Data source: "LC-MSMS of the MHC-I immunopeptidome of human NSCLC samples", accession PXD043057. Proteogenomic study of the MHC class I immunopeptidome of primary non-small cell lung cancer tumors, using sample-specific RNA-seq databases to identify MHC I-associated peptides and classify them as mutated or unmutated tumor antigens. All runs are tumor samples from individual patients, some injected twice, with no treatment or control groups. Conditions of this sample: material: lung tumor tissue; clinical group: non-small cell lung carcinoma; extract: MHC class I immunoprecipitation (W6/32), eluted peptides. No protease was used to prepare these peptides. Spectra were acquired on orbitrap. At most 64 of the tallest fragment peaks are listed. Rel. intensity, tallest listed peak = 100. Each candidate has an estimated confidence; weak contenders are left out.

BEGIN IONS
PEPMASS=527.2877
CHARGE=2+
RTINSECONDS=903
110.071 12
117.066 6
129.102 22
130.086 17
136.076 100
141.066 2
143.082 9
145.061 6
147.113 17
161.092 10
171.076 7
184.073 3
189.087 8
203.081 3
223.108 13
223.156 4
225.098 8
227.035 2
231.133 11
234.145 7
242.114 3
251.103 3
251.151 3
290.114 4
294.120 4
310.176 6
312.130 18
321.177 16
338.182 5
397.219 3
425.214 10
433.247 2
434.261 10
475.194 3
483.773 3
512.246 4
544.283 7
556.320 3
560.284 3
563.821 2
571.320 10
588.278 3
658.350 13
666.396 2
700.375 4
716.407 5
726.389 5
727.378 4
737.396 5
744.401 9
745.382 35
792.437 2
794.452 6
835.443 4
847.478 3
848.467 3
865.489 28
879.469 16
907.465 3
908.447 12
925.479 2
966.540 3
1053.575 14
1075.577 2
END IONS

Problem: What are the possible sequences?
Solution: STAQRVTYK [99%]

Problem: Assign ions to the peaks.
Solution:
y1: 147.113
y2: 310.176
y5: 666.396
y6: 794.452
y7: 865.489
y7++: 433.247
y8: 966.540
y8++: 483.773
b2: 189.087
b5: 544.283
b7: 744.401
b8: 907.465
y1-H2O: 129.102
y1-NH3: 130.086
y7-H2O: 847.478
y7-NH3: 848.467
b2-H2O: 171.076
b3-H2O: 242.114
b7-H2O: 726.389
b7-NH3: 727.378
a2: 161.092
a7: 716.407
a8: 879.469
p: 1053.575
imm Y: 136.076
Another precursor seems to contribute: GSYSSHISSK (2+), giving b2 145.061, y2 234.145, y3 321.177, y4 434.261, y5 571.320, y6 658.350, y7 745.382, y8 908.447